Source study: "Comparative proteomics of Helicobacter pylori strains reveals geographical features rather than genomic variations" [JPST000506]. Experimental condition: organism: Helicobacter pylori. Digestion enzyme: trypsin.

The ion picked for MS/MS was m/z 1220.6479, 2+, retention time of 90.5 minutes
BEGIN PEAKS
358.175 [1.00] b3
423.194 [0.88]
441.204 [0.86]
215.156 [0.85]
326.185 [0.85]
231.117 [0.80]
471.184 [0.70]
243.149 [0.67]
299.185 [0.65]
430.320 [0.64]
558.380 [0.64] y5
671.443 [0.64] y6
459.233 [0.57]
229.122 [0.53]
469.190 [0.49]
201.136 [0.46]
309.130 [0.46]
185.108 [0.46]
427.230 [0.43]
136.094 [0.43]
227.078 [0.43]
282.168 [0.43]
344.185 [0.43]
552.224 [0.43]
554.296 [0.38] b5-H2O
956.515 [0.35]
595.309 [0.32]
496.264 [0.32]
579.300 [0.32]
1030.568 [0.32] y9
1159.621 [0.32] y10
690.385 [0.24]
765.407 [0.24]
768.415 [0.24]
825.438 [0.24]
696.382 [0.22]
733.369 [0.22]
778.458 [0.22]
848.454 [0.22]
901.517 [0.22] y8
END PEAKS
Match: LEDITEILGLAIEEETIQGILK
Match probability: 90%
Modifications: none
Monoisotopic mass: 2439.3360 Da
Bond coverage: 6 of 21
Source protein: Phenylalanine--tRNA ligase beta subunit (pheT, A0A7K1P1N4)
Taxon: Helicobacter pylori
Neutral mass: 2439.281 Da
Stretches of unproven order: L1-D3, I4-I12, E15-T16, Q18-K22